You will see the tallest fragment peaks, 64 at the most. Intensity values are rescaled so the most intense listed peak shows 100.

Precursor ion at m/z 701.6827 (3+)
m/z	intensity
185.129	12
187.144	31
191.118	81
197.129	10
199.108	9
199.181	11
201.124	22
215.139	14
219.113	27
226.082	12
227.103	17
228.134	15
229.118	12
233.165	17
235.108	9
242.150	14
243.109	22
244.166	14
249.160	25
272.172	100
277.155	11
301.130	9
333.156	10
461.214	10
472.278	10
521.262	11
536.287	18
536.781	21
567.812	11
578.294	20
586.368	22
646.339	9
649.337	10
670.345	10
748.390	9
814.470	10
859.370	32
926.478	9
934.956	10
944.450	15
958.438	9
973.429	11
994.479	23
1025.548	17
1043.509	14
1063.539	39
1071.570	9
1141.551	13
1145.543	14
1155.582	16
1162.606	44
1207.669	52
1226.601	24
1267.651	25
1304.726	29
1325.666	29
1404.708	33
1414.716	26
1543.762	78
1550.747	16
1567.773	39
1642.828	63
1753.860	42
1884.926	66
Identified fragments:
1414.716: y12
1543.762: y13 +E
1642.828: y14 +V
1884.926: y16 +NQ
219.113: b2 +AF
333.156: b3 +N
461.214: b4 +Q
1753.860: y15-NH3
191.118: a2
Peptide: AFNQVEIRPEMLGHYLGE
Probability: 45%
Next best: nothing close

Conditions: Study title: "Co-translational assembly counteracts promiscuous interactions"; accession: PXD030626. Sample from Saccharomyces cerevisiae. Sample conditions: material: affinity pull-down eluate. Enzyme: trypsin. The experiment used Orbitrap Fusion Lumos as its mass spectrometer. Peaks come from MaxQuant's processed lists, in which most multiply charged fragments are given as 1+.